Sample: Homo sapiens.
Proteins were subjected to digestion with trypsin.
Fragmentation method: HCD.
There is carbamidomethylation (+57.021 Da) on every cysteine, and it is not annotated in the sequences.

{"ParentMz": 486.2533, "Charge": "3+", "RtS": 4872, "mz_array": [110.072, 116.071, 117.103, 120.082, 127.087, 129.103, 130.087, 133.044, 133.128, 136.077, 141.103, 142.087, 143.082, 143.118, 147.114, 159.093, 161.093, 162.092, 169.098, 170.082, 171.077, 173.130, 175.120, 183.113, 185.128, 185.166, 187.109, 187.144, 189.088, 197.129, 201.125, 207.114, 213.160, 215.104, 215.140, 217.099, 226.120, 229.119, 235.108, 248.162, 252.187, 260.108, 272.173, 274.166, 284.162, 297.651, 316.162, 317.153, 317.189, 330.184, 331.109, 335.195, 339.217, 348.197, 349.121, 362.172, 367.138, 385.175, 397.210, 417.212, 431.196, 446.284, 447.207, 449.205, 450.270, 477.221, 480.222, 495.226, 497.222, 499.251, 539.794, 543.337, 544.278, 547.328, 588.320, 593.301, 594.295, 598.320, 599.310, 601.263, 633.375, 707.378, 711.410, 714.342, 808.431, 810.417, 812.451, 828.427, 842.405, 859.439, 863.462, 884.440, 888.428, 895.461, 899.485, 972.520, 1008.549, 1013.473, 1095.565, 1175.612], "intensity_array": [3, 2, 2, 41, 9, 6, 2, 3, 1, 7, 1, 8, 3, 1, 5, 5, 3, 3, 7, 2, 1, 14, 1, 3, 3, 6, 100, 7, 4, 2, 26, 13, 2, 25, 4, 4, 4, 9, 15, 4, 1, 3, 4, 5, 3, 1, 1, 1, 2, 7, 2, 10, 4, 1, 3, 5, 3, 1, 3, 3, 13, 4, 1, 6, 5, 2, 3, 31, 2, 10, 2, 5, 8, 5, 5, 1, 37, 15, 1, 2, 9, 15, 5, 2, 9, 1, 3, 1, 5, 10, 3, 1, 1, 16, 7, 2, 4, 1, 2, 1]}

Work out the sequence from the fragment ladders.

The precursor is at m/z 486.2533, its charge is 3+, and its neutral mass is 1455.738 Da.

With water plus a proton (19.018) as the starting point, the y ladder from the C-terminus reads:
y1 147.114: +128.096 = K
y2 248.162: +101.048 = T
y3 335.195: +87.033 = S
y4 495.226: +160.031 = C(+57.02)
y5 594.295: +99.069 = V
y6 707.378: +113.083 = L/I
y7 808.431: +101.053 = T
y8 895.461: +87.030 = S
y9 1008.549: +113.088 = L/I
Step from the final y ion to the whole peptide (MH+): 448.20 = a gap, left open

b ions, from the N-terminus, starting at a proton (1.007):
b2 215.104: +214.097 = maybe D + V; order not shown
b3 362.172: +147.068 = F
b4 449.205: +87.033 = S
b ion 863.462: +414.257 = a gap, left open

Result: [214.097 Da]FSLSTLVCSTK, incomplete where a mass is shown. L is written for L/I.

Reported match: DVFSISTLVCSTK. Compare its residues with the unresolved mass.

214.097 = DV (calculated 214.095)
Calculated mass 1455.728 Da; observed 1455.738 Da.

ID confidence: confident
Fragment annotation: 147.114 (y1) | 248.162 (y2) | 335.195 (y3) | 495.226 (y4) | 594.295 (y5) | 297.651 (y5++) | 707.378 (y6) | 808.431 (y7) | 895.461 (y8) | 1008.549 (y9) | 215.104 (b2) | 362.172 (b3) | 449.205 (b4) | 863.462 (b8) | 129.103 (y1-H2O) | 130.087 (y1-NH3) | 116.071 (y2-NH3++) | 477.221 (y4-H2O) | 431.196 (b4-H2O) | 544.278 (b5-H2O) | 187.109 (a2) | 161.093 (int. ST-CO) | 171.077 (int. ST-H2O) | 173.130 (int. SI-CO) | 183.113 (int. SI-H2O) | 185.166 (int. LV-CO) | 187.144 (int. TL-CO) | 189.088 (int. ST) | 197.129 (int. TL-H2O) | 201.125 (int. SI) | 207.114 (int. FS-CO) | 213.160 (int. LV) | 215.140 (int. TL) | 217.099 (int. FS-H2O) | 235.108 (int. FS) | 260.108 (int. VC) | 330.184 (int. FSI-H2O) | 331.109 (int. CST-H2O) | 348.197 (int. FSI) | 349.121 (int. CST) | 120.082 (immonium F) | 133.044 (immonium C(cam))